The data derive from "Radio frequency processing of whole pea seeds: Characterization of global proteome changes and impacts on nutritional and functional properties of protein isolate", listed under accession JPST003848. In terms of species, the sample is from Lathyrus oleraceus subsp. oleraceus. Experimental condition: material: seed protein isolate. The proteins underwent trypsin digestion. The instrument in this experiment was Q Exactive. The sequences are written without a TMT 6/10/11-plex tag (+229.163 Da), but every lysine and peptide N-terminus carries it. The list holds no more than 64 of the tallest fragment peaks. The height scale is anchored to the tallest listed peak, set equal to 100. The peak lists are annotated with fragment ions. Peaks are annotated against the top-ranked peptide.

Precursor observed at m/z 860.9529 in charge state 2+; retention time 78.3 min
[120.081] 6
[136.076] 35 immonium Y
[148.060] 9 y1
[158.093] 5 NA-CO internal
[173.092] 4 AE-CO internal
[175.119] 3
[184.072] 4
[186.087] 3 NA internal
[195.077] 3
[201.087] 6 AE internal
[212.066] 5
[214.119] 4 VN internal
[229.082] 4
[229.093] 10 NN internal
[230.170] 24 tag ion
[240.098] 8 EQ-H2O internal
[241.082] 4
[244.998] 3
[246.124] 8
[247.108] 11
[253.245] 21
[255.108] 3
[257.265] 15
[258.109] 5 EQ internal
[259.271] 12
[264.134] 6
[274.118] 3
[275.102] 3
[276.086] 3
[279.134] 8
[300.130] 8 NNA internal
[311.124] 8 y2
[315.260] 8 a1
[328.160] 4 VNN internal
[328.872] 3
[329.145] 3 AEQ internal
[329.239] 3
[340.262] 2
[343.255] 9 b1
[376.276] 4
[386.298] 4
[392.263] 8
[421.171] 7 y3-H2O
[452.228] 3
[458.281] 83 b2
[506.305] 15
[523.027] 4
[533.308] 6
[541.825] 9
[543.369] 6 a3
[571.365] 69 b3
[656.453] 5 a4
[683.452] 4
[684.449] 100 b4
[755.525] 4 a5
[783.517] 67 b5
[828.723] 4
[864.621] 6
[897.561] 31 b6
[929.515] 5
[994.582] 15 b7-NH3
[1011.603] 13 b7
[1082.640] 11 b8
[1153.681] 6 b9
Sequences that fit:
  IDILVNNAAEQYE (very strong, 99%)
Elemental formula: C73[13C]4H122N17[15N]O26; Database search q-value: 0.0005; Precursor neutral mass: 1719.891 Da; Cleavage: one end was not made by the enzyme; Residues whose order the peaks leave open: E10-Q11